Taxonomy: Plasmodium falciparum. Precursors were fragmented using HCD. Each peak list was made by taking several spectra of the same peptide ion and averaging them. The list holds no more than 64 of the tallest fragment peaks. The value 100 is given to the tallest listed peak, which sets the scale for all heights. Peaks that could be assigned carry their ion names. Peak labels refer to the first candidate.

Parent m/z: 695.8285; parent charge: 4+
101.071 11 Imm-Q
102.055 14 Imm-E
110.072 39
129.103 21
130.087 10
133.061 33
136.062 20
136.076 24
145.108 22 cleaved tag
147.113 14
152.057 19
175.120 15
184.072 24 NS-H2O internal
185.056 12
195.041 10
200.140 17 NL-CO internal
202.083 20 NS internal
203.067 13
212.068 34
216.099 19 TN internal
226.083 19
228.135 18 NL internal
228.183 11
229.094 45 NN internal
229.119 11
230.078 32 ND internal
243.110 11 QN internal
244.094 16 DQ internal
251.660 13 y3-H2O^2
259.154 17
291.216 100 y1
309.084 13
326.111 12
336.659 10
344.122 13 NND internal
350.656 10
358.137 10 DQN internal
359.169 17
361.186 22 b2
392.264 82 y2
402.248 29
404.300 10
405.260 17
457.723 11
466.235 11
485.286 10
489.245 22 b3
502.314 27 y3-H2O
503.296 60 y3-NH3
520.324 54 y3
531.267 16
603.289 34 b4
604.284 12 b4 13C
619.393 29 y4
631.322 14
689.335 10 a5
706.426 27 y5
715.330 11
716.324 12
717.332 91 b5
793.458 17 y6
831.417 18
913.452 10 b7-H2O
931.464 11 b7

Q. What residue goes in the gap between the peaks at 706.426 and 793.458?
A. The gap comes to 87.032. The residue that fits is serine (S), residue mass 87.032.

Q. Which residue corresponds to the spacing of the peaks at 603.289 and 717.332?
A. Observed difference: 114.043. Matching residue: asparagine (N). Residue mass: 114.043.

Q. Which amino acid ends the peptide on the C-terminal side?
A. Residue: lysine (K).

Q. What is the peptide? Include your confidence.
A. [iTRAQ4plex]-TDQNNLTNNENQNNDNSSVQTK[iTRAQ4plex], probability 0.99

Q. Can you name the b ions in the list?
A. b2, b3, b4, b5 and b7.

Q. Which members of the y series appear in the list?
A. y1, y2, y3, y4, y5 and y6.

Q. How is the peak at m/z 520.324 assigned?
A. Assignment for m/z 520.324: y3, i.e. the last 3 residues (QTK), charge 1+.